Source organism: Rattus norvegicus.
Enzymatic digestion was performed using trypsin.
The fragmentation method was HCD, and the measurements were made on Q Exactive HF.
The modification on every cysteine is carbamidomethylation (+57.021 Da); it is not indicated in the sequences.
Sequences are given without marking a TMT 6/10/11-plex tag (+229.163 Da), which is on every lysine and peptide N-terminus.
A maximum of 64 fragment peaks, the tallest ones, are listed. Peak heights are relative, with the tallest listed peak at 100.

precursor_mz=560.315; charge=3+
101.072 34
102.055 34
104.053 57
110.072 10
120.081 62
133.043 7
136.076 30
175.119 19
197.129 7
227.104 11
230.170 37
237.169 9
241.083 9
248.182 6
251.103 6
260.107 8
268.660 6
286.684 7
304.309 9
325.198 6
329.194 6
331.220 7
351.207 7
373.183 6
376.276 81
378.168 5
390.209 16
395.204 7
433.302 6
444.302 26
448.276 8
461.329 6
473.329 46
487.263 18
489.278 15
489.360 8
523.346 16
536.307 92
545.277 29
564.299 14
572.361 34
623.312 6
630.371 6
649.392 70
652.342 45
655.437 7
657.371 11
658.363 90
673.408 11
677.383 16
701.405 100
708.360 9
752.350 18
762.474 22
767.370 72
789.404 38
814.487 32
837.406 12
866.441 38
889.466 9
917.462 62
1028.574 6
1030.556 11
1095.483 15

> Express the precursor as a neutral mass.
1677.923 Da = 3 × (m/z − 1.00728).

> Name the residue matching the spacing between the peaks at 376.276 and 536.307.
Between the peaks lies a gap of 160.031, matching cysteine (C) with carbamidomethylation, for which the residue mass is 160.031.

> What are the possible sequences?
1. GEELMQILCK 99%

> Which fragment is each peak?
101.072 -> imm Q, 102.055 -> imm E, 104.053 -> imm M, 133.043 -> imm C(cam), 230.170 -> cleaved tag, 268.660 -> y(2)++, 325.198 -> y(3)++, 376.276 -> y(1), 536.307 -> y(2), 545.277 -> b(3), 630.371 -> a(4), 649.392 -> y(3), 658.363 -> b(4), 762.474 -> y(4), 789.404 -> b(5), 889.466 -> a(6), 917.462 -> b(6)

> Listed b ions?
b3, b4, b5 and b6.

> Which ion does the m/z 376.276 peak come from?
mz=376.276; ion=y(1); description=the last residue (K), charge 1+

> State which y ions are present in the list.
y1, y2, y3 and y4.

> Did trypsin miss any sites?
No.